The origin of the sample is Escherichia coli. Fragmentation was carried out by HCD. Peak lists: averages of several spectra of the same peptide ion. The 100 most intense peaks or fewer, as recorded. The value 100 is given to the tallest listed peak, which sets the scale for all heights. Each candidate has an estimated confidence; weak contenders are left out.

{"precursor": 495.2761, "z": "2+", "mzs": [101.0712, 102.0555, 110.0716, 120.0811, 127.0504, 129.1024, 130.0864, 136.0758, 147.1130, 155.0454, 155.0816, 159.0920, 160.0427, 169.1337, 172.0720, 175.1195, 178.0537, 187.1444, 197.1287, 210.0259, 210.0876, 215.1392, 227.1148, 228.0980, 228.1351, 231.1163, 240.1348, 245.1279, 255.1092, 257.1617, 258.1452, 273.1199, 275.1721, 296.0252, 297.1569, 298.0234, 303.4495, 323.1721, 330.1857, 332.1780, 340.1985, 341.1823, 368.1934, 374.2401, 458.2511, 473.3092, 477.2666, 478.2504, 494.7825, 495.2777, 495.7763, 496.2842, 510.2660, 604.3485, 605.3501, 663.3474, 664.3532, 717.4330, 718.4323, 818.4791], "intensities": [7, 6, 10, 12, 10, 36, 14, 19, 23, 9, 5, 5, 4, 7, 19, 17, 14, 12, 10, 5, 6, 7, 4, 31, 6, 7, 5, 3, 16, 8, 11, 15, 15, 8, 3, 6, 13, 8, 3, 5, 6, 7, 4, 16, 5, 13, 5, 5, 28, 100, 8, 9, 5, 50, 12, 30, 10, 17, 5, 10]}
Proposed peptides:
- GNTIMVVQK (confident)
Elemental formula: C42H76N12O13S
Theoretical neutral mass: 988.5376 Da
Explained intensity: 55%
Protein match: Outer membrane lipoprotein SlyB (slyB, P0A905)
Residues: 121-129
Ions assigned: 147.1130 = y_1; 275.1721 = y_2; 374.2401 = y_3; 473.3092 = y_4; 604.3485 = y_5; 717.4330 = y_6; 818.4791 = y_7; 172.0720 = b_2; 273.1199 = b_3; 129.1024 = y_1-H2O; 130.0864 = y_1-NH3; 257.1617 = y_2-H2O; 258.1452 = y_2-NH3; 458.2511 = y_8-NH3 2+; 155.0454 = b_2-NH3; 255.1092 = b_3-H2O; 368.1934 = b_4-H2O; 245.1279 = a_3; 495.2777 = prec 2+; 330.1857 = int(MVV); 101.0712 = imm Q; 495.7763 = prec 2+ M+1; 496.2842 = prec 2+ M+2; 605.3501 = y_5 M+1; 718.4323 = y_6 M+1